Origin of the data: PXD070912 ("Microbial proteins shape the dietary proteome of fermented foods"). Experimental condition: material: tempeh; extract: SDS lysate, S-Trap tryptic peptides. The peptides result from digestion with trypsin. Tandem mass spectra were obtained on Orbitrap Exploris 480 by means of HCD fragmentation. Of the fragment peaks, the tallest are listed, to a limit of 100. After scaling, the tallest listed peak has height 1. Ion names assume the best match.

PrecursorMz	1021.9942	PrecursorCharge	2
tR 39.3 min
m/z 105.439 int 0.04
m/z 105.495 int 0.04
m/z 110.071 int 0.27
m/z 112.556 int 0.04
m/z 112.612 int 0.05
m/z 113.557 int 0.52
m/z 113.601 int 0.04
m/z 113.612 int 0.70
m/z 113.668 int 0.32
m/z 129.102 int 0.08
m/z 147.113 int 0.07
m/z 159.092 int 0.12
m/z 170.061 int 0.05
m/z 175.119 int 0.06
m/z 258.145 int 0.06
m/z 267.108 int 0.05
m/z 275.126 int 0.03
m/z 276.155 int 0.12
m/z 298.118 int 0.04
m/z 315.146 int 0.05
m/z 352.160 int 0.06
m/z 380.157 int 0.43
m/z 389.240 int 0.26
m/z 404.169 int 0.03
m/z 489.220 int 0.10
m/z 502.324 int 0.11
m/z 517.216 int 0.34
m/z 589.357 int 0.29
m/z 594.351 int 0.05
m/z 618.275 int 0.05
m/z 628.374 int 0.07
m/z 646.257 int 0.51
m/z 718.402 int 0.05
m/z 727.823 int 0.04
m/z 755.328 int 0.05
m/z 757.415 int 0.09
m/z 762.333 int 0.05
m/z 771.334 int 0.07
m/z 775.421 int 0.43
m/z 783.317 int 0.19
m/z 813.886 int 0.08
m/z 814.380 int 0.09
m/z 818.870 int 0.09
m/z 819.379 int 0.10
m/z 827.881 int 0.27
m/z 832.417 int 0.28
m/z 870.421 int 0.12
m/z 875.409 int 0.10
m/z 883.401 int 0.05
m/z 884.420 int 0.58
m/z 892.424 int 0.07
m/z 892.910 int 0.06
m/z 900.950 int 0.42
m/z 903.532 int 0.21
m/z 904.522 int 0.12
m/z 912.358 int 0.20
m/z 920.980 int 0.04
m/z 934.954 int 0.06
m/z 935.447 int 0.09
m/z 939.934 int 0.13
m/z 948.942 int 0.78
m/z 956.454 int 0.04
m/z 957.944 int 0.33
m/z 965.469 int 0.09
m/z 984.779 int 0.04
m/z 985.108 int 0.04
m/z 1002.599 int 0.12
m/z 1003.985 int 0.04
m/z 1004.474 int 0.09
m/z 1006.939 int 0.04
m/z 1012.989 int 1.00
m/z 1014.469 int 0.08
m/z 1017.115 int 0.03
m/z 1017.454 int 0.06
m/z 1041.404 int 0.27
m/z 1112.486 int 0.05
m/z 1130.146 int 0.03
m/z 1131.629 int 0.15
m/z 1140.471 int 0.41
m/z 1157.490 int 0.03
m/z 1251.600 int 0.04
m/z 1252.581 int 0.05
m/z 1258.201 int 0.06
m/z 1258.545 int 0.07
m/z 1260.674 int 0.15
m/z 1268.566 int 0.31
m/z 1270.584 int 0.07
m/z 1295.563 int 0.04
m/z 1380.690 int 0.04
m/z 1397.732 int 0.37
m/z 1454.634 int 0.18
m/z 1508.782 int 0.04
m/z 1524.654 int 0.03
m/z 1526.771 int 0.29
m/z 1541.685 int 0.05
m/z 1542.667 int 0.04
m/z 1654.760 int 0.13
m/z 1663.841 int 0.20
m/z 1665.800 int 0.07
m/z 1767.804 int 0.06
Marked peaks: precursor-H2O(2+) (1012.99), b16(2+) (948.94), b15(2+) (884.42), b5 (646.26), b3 (380.16), y7 (775.42), y15(2+) (900.95), b9 (1140.47), y12 (1397.73), b4 (517.22), b10 (1268.57), y13 (1526.77), y5 (589.36), y14(2+) (832.42), b8 (1041.40), imm. H (110.07), b14(2+) (827.88), y3 (389.24), b7 (912.36), y14 (1663.84), b6 (783.32), b12 (1454.63), y11 (1260.67), y10 (1131.63), b16-H2O(2+) (939.93), b14 (1654.76), y2 (276.16), y4 (502.32), b15-H2O(2+) (875.41), b14-H2O(2+)+i (819.38), a4 (489.22), y7-H2O (757.42), b14-H2O(2+) (818.87), y16(2+) (965.47), y1-H2O (129.10), b13(2+) (771.33), y1 (147.11), y2-H2O (258.15), a3 (352.16), int(EH) (267.11), y6 (718.40), b13-H2O(2+) (762.33), a6 (755.33), b12(2+) (727.82), y12-NH3 (1380.69), int(HH) (275.13), int(EHH) (404.17)
Plausible peptides:
1) [Acetyl]-AEHHEHEEVKGESLLEK | 0.99
PTMs: acetylation on the N-terminus
Formula: C87H135N25O32
Calculated mass: 2041.9705 Da
Backbone bonds with an ion: 16 of 16
Measured neutral mass: 2041.974 Da